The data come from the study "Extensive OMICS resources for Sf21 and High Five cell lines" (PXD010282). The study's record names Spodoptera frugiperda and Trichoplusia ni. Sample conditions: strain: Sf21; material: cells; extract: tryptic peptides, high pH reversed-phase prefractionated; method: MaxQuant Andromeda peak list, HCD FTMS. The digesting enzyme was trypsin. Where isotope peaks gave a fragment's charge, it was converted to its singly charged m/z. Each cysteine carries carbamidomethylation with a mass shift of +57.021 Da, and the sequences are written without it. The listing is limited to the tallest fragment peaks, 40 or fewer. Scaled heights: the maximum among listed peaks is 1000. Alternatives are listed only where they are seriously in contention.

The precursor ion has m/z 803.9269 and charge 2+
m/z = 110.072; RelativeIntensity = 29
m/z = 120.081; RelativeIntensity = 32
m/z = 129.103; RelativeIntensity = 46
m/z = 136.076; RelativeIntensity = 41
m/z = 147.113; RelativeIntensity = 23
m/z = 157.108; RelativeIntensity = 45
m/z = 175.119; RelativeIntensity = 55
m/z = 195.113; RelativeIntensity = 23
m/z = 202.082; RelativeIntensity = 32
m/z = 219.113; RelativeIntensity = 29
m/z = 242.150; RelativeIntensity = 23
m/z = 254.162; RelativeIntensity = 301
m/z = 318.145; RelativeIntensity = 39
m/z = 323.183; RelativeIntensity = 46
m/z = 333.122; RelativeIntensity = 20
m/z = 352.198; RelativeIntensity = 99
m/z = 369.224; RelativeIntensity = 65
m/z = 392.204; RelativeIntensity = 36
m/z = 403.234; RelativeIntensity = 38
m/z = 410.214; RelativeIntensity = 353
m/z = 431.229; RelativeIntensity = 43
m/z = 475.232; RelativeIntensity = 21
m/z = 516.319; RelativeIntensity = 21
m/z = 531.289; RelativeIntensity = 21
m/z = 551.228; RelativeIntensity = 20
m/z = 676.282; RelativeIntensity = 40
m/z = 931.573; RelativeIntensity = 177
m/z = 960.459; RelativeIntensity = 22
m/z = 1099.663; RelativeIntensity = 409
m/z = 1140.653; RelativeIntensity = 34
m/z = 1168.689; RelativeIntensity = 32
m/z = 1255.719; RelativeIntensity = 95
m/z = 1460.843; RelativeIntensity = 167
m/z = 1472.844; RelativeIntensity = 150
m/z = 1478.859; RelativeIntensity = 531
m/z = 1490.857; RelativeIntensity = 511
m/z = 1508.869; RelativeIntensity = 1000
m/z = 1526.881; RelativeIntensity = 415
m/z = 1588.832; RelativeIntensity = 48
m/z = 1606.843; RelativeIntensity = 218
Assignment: RPSS(ph)PAPPAILAPPR
Est. probability: 80%
Could also be: RPS(ph)SPAPPAILAPPR (5%)
Ion assignments, taking the likeliest candidate: 157.108 = y1-H2O, 175.119 = y1, 254.162 = b2, 323.183 = b3-H2O, 352.198 = y3-NH3, 369.224 = y3, 410.214 = b4-H3PO4, 676.282 = b6, 931.573 = y9, 1099.663 = y11, 1140.653 = b12-H3PO4, 1168.689 = y12-H3PO4, 1255.719 = y13-H3PO4, 1606.843 = parent